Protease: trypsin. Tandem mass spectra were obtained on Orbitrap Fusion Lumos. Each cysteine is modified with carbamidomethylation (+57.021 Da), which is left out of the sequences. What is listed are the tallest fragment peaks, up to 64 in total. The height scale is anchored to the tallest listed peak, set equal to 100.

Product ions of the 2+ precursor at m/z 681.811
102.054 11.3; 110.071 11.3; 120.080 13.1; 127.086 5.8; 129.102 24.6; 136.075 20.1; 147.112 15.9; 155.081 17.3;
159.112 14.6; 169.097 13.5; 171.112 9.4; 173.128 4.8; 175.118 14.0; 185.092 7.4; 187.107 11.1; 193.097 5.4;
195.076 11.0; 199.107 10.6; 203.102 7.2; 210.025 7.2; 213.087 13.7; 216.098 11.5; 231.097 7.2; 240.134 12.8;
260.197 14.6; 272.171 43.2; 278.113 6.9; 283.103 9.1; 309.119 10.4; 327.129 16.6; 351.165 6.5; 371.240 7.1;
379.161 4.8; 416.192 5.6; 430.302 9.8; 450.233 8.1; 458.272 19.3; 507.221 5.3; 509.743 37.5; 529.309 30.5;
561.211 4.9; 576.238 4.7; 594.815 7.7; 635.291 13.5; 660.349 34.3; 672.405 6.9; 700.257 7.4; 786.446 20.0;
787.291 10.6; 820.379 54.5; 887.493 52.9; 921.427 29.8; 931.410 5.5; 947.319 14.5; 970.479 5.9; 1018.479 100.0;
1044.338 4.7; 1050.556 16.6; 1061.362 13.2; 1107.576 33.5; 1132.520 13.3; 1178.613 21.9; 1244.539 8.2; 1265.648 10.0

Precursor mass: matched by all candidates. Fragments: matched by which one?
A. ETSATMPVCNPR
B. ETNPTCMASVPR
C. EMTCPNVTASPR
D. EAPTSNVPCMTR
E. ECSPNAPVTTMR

B, sequence ETNPTCMASVPR. Matching the b and y ions to the spectrum gives 4 for A, 12 for B, 2 for C, 1 for D and 1 for E.

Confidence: 0.99
Matched peaks: 102.054 is a1; 159.112 is int SV-CO; 169.097 is int SV-H2O; 171.112 is int PT-CO; 175.118 is y1; 187.107 is int SV; 199.107 is int PT; 203.102 is a2; 213.087 is b2-H2O; 216.098 is int TN; 231.097 is b2; 272.171 is y2; 327.129 is b3-H2O; 371.240 is y3; 458.272 is y4; 509.743 is y9++; 529.309 is y5; 561.211 is int PTCMA; 660.349 is y6; 820.379 is y7; 921.427 is y8; 1018.479 is y9; 1132.520 is y10